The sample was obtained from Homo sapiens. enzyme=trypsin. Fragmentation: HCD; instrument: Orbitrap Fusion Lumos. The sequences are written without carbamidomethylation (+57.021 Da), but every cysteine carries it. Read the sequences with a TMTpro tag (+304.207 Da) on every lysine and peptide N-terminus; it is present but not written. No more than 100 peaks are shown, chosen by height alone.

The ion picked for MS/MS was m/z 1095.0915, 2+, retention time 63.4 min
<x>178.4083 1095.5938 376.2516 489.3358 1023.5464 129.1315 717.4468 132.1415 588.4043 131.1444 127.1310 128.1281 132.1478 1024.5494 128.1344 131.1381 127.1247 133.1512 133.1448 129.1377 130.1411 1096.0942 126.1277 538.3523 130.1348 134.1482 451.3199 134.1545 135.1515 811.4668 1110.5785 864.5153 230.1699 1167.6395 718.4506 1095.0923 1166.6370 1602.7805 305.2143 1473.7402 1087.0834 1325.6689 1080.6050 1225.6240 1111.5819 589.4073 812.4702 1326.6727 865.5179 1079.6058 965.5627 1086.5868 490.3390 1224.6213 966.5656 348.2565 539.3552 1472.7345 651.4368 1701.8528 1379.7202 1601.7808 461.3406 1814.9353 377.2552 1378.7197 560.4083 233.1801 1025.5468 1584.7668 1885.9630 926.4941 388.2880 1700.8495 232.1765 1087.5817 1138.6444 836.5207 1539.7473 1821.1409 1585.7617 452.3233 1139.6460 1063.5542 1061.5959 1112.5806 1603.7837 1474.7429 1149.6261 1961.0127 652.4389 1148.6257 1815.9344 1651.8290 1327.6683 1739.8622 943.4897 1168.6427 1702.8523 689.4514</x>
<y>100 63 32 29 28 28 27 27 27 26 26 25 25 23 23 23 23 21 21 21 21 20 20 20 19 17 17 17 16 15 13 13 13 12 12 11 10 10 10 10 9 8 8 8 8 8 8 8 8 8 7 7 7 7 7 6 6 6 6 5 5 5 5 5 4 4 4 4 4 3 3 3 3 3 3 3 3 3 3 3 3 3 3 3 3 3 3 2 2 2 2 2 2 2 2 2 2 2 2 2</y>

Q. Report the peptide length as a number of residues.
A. The peptide is 14 residues long.

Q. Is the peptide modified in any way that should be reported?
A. None to report.

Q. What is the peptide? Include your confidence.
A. ALVEFTNSPDCLSK (high)

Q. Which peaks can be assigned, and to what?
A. 451.3199 = y1, 538.3523 = y2, 651.4368 = y3, 811.4668 = y4, 926.4941 = y5, 1023.5464 = y6, 1110.5785 = y7, 1224.6213 = y8, 1325.6689 = y9, 1472.7345 = y10, 1601.7808 = y11, 1700.8495 = y12, 376.2516 = b1, 489.3358 = b2, 588.4043 = b3, 717.4468 = b4, 864.5153 = b5, 965.5627 = b6, 1079.6058 = b7, 1166.6370 = b8, 1378.7197 = b10, 1651.8290 = b12, 1584.7668 = y11-17, 1061.5959 = b7-18, 1148.6257 = b8-18, 348.2565 = a1, 461.3406 = a2, 560.4083 = a3, 689.4514 = a4, 836.5207 = a5, 1138.6444 = a8, 1086.5868 = prec-17^2, 1095.0923 = prec^2, 305.2143 = cleaved tag, 126.1277 = reporter, 127.1247 = reporter, 127.1310 = reporter, 128.1281 = reporter, 128.1344 = reporter, 129.1315 = reporter, 129.1377 = reporter, 130.1348 = reporter, 130.1411 = reporter, 131.1381 = reporter, 131.1444 = reporter, 132.1415 = reporter, 132.1478 = reporter, 133.1448 = reporter, 133.1512 = reporter, 134.1482 = reporter, 134.1545 = reporter, 135.1515 = reporter, 377.2552 = b1 iso1, 452.3233 = y1 iso1, 490.3390 = b2 iso1, 539.3552 = y2 iso1, 589.4073 = b3 iso1, 652.4389 = y3 iso1, 718.4506 = b4 iso1, 812.4702 = y4 iso1, 865.5179 = b5 iso1, 966.5656 = b6 iso1, 1024.5494 = y6 iso1, 1025.5468 = y6 iso2, 1080.6050 = b7 iso1, 1087.0834 = prec-17^2 iso1, 1087.5817 = prec-17^2 iso2, 1111.5819 = y7 iso1, 1112.5806 = y7 iso2, 1139.6460 = a8 iso1, 1149.6261 = b8-18 iso1, 1167.6395 = b8 iso1, 1168.6427 = b8 iso2, 1225.6240 = y8 iso1, 1326.6727 = y9 iso1, 1327.6683 = y9 iso2, 1379.7202 = b10 iso1, 1473.7402 = y10 iso1, 1474.7429 = y10 iso2, 1585.7617 = y11-17 iso1, 1701.8528 = y12 iso1, 1702.8523 = y12 iso2

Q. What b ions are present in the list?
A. b1, b2, b3, b4, b5, b6, b7, b8, b10 and b12.